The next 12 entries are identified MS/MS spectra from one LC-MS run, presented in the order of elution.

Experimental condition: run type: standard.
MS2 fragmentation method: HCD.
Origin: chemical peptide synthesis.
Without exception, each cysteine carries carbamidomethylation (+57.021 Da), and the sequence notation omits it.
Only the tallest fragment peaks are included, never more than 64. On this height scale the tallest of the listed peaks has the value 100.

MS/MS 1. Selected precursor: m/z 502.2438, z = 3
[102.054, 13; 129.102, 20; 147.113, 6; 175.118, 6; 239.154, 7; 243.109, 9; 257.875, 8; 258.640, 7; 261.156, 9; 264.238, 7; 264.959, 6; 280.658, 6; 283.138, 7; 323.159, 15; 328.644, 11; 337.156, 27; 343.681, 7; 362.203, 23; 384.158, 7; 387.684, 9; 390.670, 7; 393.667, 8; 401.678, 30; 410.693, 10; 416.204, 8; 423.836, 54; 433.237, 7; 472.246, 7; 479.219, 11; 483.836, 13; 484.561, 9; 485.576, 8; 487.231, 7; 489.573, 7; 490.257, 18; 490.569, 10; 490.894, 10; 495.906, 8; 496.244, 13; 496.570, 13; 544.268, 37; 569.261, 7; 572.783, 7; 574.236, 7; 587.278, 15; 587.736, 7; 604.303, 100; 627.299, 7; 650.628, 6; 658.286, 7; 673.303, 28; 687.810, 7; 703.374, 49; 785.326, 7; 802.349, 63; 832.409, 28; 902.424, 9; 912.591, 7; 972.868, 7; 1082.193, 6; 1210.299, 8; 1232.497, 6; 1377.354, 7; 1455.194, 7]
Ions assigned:
147.113: y1 +K
261.156: y2 +N
362.203: y3 +T
490.257: y4 +Q
604.303: y5 +N
703.374: y6 +V
832.409: y7 +E
416.204: b3 +VRC
544.268: b4 +Q
673.303: b5 +E
337.156: b5++
802.349: b6 +E
401.678: b6++
129.102: y1-H2O
472.246: y4-H2O
587.278: y5-NH3
343.681: y6-NH3++
239.154: b2-NH3
328.644: b5-NH3++
785.326: b6-NH3
496.244: precursor-H2O+++
496.570: precursor-NH3+++
243.109: internal-NQ
574.236: internal-RCQE
102.054: Imm-E
Top hit: VRCQEEVNQTNK - very strong
Elemental formula: C59H101N21O23S
Mass error: -0.3 ppm
Intensity explained: 61%
Cleavages seen: 9 of 11

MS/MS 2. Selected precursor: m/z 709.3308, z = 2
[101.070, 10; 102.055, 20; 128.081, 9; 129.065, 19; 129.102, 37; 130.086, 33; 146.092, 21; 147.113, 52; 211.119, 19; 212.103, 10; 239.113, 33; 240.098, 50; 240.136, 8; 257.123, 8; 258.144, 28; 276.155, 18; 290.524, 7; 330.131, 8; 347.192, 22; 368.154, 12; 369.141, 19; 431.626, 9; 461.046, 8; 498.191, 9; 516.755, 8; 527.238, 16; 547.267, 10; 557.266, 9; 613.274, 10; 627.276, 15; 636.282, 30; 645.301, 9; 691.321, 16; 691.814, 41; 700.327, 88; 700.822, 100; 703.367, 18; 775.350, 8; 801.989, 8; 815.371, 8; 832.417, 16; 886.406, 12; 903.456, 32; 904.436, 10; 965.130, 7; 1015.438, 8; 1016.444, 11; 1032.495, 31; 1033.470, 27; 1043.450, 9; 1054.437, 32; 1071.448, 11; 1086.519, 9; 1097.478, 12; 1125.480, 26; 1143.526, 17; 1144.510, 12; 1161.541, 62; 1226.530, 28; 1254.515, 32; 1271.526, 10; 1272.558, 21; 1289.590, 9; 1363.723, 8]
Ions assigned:
147.113: y1 +K
276.155: y2 +E
347.192: y3 +A
547.267: y5 +AE
703.367: y6 +R
832.417: y7 +E
903.456: y8 +A
1032.495: y9 +E
516.755: y9++
1161.541: y10 +E
1289.590: y11 +Q
645.301: y11++
257.123: b2 +QQ
1271.526: b11
636.282: b11++
129.102: y1-H2O
130.086: y1-NH3
258.144: y2-H2O
1143.526: y10-H2O
1144.510: y10-NH3
1272.558: y11-NH3
239.113: b2-H2O
240.098: b2-NH3
368.154: b3-H2O
369.141: b3-NH3
498.191: b4-NH3
1054.437: b9-NH3
527.238: b9-H2O++
1125.480: b10-NH3
1254.515: b11-NH3
627.276: b11-H2O++
101.070: a1
700.327: precursor-H2O++
700.822: precursor-NH3++
330.131: internal-EEA
102.055: Imm-E
Top hit: QQEEAERAEAEK - very strong
Elemental formula: C56H92N18O25
Mass error: -0.7 ppm
Intensity explained: 72%
Cleavages seen: 10 of 11

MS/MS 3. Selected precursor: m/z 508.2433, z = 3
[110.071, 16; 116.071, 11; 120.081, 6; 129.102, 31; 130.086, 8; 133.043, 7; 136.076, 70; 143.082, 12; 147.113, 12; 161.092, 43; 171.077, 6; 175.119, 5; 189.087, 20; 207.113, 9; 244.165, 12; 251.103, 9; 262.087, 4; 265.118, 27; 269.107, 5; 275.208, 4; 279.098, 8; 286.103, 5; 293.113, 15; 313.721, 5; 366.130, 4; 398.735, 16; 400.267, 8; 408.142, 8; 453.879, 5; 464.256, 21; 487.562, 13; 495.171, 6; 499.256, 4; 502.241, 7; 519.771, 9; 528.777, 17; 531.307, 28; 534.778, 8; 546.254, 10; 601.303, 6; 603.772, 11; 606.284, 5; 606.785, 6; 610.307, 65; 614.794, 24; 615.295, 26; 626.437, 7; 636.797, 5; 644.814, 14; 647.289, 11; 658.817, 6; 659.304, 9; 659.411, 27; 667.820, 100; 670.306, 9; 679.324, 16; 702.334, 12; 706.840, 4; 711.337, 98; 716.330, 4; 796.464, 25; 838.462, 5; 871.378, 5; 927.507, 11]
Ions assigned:
147.113: y1 +K
244.165: y2 +P
400.267: y3 +R
531.307: y4 +M
796.464: y6 +HK
398.735: y6++
927.507: y7 +M
464.256: y7++
528.777: y8++ +E
610.307: y9++ +Y
667.820: y10++ +D
711.337: y11++ +S
189.087: b2 +TS
129.102: y1-H2O
130.086: y1-NH3
519.771: y8-H2O++
601.303: y9-H2O++
658.817: y10-H2O++
659.304: y10-NH3++
702.334: y11-H2O++
171.077: b2-H2O
286.103: b3-H2O
161.092: a2
502.241: precursor-H2O+++
251.103: internal-DY-CO
265.118: internal-YE-CO
269.107: internal-MH
279.098: internal-DY
293.113: internal-YE
366.130: internal-SDY
408.142: internal-DYE
495.171: internal-SDYE
110.071: Imm-H
136.076: Imm-Y
Top hit: TSDYEMHKMRPK - very strong
Elemental formula: C64H103N19O20S2
Mass error: +0.8 ppm
Intensity explained: 73%
Cleavages seen: 10 of 11

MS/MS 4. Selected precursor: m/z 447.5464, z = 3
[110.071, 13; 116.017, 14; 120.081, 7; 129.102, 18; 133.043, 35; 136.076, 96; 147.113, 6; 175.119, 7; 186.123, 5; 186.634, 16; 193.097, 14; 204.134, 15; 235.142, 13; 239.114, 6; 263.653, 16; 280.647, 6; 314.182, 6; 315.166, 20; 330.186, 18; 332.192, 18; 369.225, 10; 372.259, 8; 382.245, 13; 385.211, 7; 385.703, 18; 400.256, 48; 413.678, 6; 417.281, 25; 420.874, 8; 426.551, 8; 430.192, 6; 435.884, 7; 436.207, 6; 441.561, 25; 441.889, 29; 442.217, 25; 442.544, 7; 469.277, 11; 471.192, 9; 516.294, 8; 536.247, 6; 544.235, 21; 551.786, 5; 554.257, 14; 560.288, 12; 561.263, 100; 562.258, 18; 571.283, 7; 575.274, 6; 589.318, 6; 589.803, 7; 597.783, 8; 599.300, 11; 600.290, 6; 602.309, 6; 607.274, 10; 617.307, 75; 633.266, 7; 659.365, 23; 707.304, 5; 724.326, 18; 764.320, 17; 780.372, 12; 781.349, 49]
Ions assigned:
147.113: y1 +K
204.134: y2 +G
332.192: y3 +Q
561.263: y5 +ND
724.326: y6 +Y
781.349: y7 +G
471.192: y8++ +C
186.123: b2 +KG
400.256: b4 +TI
560.288: b5 +C
280.647: b5++
617.307: b6 +G
780.372: b7 +Y
129.102: y1-H2O
314.182: y3-H2O
315.166: y3-NH3
430.192: y4-NH3
544.235: y5-NH3
707.304: y6-NH3
764.320: y7-NH3
382.245: b4-H2O
599.300: b6-H2O
372.259: a4
133.043: Imm-C(cam)
136.076: Imm-Y
Top hit: KGTICGYNDQGK - very strong
Elemental formula: C55H89N17O20S
Mass error: -1.3 ppm
Intensity explained: 58%
Cleavages seen: 8 of 11

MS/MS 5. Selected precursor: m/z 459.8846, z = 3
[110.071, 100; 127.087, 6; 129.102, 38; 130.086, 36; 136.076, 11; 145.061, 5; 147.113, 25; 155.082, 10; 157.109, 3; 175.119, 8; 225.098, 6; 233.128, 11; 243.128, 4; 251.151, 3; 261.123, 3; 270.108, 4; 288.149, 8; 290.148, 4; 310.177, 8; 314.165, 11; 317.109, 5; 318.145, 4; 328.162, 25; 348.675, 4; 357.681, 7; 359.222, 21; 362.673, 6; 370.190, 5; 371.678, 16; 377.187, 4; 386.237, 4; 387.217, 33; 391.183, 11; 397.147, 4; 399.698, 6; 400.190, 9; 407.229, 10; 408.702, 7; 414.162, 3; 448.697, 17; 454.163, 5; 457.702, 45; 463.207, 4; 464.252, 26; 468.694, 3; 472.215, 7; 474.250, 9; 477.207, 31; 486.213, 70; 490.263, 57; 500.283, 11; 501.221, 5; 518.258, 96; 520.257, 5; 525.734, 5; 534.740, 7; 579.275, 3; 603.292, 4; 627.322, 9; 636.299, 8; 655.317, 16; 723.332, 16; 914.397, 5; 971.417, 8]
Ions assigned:
147.113: y1 +K
310.177: y2 +Y
407.229: y3 +P
464.252: y4 +G
579.275: y5 +D
636.299: y6 +G
723.332: y7 +S
288.149: b2 +RM
387.217: b3 +V
518.258: b4 +M
655.317: b5 +H
328.162: b5++
371.678: b6++ +S
400.190: b7++ +G
914.397: b8 +D
457.702: b8++
971.417: b9 +G
486.213: b9++
534.740: b10++ +P
129.102: y1-H2O
130.086: y1-NH3
370.190: b3-NH3
362.673: b6-H2O++
391.183: b7-H2O++
448.697: b8-H2O++
477.207: b9-H2O++
525.734: b10-H2O++
359.222: a3
490.263: a4
627.322: a5
127.087: internal-GP-CO
145.061: internal-SG
155.082: internal-GP
225.098: internal-HS
233.128: internal-PY-CO
261.123: internal-PY
270.108: internal-DGP
317.109: internal-SGDG
318.145: internal-GPY
397.147: internal-HSGD
110.071: Imm-H
136.076: Imm-Y
Top hit: RMVMHSGDGPYK - very strong
Elemental formula: C58H92N18O17S2
Mass error: -0.7 ppm
Intensity explained: 87%
Cleavages seen: 10 of 11

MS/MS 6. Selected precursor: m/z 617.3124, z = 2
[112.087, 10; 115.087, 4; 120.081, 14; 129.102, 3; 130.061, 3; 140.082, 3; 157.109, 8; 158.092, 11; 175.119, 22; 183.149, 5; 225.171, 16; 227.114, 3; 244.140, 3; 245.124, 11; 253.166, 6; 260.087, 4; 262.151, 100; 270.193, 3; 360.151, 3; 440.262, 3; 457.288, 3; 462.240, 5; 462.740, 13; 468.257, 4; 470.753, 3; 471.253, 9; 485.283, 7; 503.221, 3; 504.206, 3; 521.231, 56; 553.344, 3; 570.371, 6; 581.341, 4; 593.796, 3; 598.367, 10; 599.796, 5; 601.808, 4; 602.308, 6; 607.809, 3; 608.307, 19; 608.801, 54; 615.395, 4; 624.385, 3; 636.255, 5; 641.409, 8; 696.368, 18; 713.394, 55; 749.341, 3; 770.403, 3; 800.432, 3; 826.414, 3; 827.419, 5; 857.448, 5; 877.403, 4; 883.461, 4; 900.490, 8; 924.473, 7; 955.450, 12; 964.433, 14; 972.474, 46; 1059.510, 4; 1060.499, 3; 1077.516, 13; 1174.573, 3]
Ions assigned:
175.119: y1 +R
262.151: y2 +S
521.231: y5 +SGD
636.255: y6 +D
749.341: y7 +L
877.403: y9 +GA
964.433: y10 +S
1077.516: y11 +L
270.193: b2 +RL
485.283: b5 +SGA
598.367: b6 +L
713.394: b7 +D
800.432: b8 +S
857.448: b9 +G
972.474: b10 +D
1059.510: b11 +S
157.109: y1-H2O
158.092: y1-NH3
244.140: y2-H2O
245.124: y2-NH3
360.151: y3-NH3
503.221: y5-H2O
504.206: y5-NH3
1060.499: y11-NH3
253.166: b2-NH3
468.257: b5-NH3
581.341: b6-NH3
696.368: b7-NH3
955.450: b10-NH3
457.288: a5
570.371: a6
608.307: precursor-H2O++
608.801: precursor-NH3++
260.087: internal-DSG
112.087: Imm-R-NH3
Top hit: RLSGALDSGDSR - very strong
Elemental formula: C48H84N18O20
Mass error: -0.6 ppm
Intensity explained: 78%
Cleavages seen: 10 of 11

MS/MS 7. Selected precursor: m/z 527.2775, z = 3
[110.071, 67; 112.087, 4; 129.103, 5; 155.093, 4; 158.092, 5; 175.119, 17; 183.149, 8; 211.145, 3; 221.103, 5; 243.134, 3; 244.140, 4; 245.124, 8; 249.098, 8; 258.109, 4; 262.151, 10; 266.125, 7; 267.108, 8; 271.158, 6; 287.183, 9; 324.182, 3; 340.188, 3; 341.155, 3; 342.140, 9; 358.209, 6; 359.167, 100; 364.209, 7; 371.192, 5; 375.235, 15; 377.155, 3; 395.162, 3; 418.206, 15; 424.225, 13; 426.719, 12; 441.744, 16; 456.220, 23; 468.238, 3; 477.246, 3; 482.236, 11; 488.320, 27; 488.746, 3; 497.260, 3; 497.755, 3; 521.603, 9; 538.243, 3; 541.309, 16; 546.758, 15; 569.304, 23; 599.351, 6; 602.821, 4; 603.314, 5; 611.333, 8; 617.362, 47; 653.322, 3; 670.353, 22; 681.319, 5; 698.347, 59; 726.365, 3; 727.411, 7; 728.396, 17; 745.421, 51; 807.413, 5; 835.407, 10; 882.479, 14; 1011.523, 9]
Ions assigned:
175.119: y1 +R
262.151: y2 +S
375.235: y3 +L
488.320: y4 +I
617.362: y5 +E
745.421: y6 +Q
882.479: y7 +H
441.744: y7++
1011.523: y8 +E
611.333: y10++ +PI
244.140: b2 +RS
359.167: b3 +D
456.220: b4 +P
569.304: b5 +I
698.347: b6 +E
835.407: b7 +H
418.206: b7++
482.236: b8++ +Q
546.758: b9++ +E
158.092: y1-NH3
245.124: y2-NH3
358.209: y3-NH3
599.351: y5-H2O
727.411: y6-H2O
728.396: y6-NH3
364.209: y6-H2O++
497.260: y8-H2O++
497.755: y8-NH3++
602.821: y10-NH3++
341.155: b3-H2O
342.140: b3-NH3
681.319: b6-NH3
538.243: b9-NH3++
541.309: a5
670.353: a6
807.413: a7
521.603: precursor-NH3+++
183.149: internal-PI-CO
211.145: internal-PI
243.134: internal-IE
249.098: internal-EH-H2O
258.109: internal-QE
266.125: internal-HQ
267.108: internal-EH
340.188: internal-PIE
371.192: internal-QEI
477.246: internal-PIEH
110.071: Imm-H
112.087: Imm-R-NH3
Top hit: RSDPIEHQEILSR - very strong
Elemental formula: C66H110N22O23
Mass error: -0.5 ppm
Intensity explained: 90%
Cleavages seen: 11 of 12

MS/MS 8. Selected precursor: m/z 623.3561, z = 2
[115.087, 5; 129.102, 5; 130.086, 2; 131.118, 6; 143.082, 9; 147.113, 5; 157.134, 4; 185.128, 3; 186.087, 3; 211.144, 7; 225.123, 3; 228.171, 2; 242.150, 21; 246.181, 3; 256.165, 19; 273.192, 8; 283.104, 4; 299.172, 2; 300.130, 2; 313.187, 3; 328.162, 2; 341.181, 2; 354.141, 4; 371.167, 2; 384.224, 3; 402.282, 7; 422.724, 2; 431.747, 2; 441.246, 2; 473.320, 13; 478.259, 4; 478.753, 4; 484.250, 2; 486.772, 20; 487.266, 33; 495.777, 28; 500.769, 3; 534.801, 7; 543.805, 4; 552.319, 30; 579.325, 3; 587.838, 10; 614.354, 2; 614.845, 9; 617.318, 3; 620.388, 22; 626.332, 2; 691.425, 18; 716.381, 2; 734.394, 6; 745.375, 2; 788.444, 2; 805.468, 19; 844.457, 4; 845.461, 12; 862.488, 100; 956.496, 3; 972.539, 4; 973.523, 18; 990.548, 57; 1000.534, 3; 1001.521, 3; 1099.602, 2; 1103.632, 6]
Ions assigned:
147.113: y1 +K
246.181: y2 +V
402.282: y3 +R
473.320: y4 +A
620.388: y5 +F
691.425: y6 +A
805.468: y7 +N
862.488: y8 +G
431.747: y8++
990.548: y9 +Q
495.777: y9++
1103.632: y10 +I
552.319: y10++
587.838: y11++ +A
143.082: b2 +AA
256.165: b3 +I
384.224: b4 +Q
441.246: b5 +G
1000.534: b10
500.769: b10++
1099.602: b11 +V
129.102: y1-H2O
130.086: y1-NH3
788.444: y7-NH3
845.461: y8-NH3
973.523: y9-NH3
487.266: y9-NH3++
543.805: y10-NH3++
579.325: y11-NH3++
115.087: a2
228.171: a3
972.539: a10
614.354: precursor-H2O++
614.845: precursor-NH3++
157.134: internal-AI-CO
185.128: internal-AI
186.087: internal-QG
242.150: internal-IQ
299.172: internal-IQG
300.130: internal-QGN
313.187: internal-AIQ
371.167: internal-QGNA
Top hit: AAIQGNAFARVK - very strong
Elemental formula: C55H92N18O15
Mass error: -1.0 ppm
Intensity explained: 84%
Cleavages seen: 11 of 11

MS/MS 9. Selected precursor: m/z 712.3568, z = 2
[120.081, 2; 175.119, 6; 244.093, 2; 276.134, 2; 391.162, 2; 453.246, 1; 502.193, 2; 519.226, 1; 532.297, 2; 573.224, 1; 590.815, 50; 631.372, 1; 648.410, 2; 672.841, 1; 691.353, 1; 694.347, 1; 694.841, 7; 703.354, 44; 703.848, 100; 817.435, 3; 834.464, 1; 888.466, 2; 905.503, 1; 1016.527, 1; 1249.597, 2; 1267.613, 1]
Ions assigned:
175.119: y1 +R
834.464: y7
905.503: y8 +A
590.815: y10++ +FQ
244.093: b2 +QD
391.162: b3 +F
519.226: b4 +Q
1249.597: b11
532.297: y4-NH3
631.372: y5-NH3
817.435: y7-NH3
888.466: y8-NH3
1016.527: y9-NH3
502.193: b4-NH3
703.354: precursor-H2O++
703.848: precursor-NH3++
276.134: internal-FQ
120.081: Imm-F
Top hit: QDFQAGEVAFRR - strong
Elemental formula: C62H94N20O19
Mass error: -1.0 ppm
Intensity explained: 93%
Cleavages seen: 5 of 11

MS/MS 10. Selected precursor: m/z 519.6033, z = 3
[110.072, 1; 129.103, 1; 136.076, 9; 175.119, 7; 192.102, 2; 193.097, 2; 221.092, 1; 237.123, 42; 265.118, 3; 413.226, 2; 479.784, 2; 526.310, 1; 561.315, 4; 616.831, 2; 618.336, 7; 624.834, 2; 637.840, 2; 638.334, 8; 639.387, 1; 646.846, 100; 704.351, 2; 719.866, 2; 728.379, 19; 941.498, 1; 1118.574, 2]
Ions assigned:
175.119: y1 +R
413.226: y3 +TH
526.310: y4 +L
479.784: y7++ +YRL
561.315: y8++ +Y
618.336: y9++ +N
646.846: y10++ +G
728.379: y11++ +Y
265.118: b2 +TY
637.840: y10-H2O++
638.334: y10-NH3++
719.866: y11-NH3++
237.123: a2
193.097: internal-YG-CO
221.092: internal-YG
110.072: Imm-H
136.076: Imm-Y
Top hit: TYGNYYRLLTHR - very strong
Elemental formula: C71H105N21O19
Mass error: -1.0 ppm
Intensity explained: 94%
Cleavages seen: 8 of 11

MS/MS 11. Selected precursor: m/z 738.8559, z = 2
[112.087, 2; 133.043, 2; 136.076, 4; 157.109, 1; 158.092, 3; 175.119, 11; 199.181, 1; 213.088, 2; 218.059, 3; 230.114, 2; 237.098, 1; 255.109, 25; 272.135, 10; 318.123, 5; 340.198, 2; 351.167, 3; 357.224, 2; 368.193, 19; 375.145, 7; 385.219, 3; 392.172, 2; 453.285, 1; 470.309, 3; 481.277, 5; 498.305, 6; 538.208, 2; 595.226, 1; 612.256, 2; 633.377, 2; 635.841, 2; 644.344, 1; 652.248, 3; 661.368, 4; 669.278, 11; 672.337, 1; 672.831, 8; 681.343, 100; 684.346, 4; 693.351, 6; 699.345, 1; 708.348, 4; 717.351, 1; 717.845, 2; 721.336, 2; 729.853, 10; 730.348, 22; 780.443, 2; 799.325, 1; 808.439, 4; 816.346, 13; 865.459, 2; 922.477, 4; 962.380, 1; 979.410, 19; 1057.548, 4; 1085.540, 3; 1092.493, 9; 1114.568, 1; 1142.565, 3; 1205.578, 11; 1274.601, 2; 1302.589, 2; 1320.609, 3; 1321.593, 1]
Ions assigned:
175.119: y1 +R
392.172: y3 +GC
612.256: y5 +GY
669.278: y6 +G
816.346: y7 +F
979.410: y8 +Y
1092.493: y9 +I
1205.578: y10 +L
681.343: y11++ +R
272.135: b2 +DR
385.219: b3 +L
498.305: b4 +I
661.368: b5 +Y
808.439: b6 +F
865.459: b7 +G
922.477: b8 +G
1085.540: b9 +Y
1142.565: b10 +G
1302.589: b11 +C
157.109: y1-H2O
158.092: y1-NH3
318.123: y2-NH3
375.145: y3-NH3
538.208: y4-NH3
595.226: y5-NH3
652.248: y6-NH3
799.325: y7-NH3
962.380: y8-NH3
672.831: y11-NH3++
255.109: b2-NH3
368.193: b3-NH3
481.277: b4-NH3
644.344: b5-NH3
357.224: a3
470.309: a4
633.377: a5
780.443: a6
1057.548: a9
1114.568: a10
1274.601: a11
729.853: precursor-H2O++
730.348: precursor-NH3++
218.059: internal-GC
112.087: Imm-R-NH3
133.043: Imm-C(cam)
136.076: Imm-Y
Top hit: DRLIYFGGYGCR - very strong
Elemental formula: C66H97N19O18S
Mass error: -0.5 ppm
Intensity explained: 90%
Cleavages seen: 11 of 11

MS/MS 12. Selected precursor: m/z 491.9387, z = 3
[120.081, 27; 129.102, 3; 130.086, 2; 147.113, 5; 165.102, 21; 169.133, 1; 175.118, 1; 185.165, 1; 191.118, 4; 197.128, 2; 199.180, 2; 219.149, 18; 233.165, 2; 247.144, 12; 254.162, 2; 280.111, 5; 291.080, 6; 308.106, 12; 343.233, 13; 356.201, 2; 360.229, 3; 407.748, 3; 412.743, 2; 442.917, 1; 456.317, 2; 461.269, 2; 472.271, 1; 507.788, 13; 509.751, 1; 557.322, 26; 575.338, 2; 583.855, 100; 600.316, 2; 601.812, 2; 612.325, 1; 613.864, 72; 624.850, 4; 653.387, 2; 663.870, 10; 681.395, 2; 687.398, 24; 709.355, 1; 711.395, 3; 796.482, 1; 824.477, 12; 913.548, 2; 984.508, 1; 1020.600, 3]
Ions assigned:
147.113: y1 +K
343.233: y3 +PV
456.317: y4 +L
913.548: y8
583.855: y10++ +PR
663.870: y11++ +C
442.917: y11+++
308.106: b2 +FC
509.751: b8++
129.102: y1-H2O
130.086: y1-NH3
575.338: y10-NH3++
280.111: a2
169.133: internal-PV-CO
197.128: internal-PV
254.162: internal-PR
612.325: internal-PRPFN
711.395: internal-PRPFNV
120.081: Imm-F
Top hit: FCPRPFNVLPVK - very strong
Elemental formula: C70H108N18O15S
Mass error: -1.3 ppm
Intensity explained: 44%
Cleavages seen: 6 of 11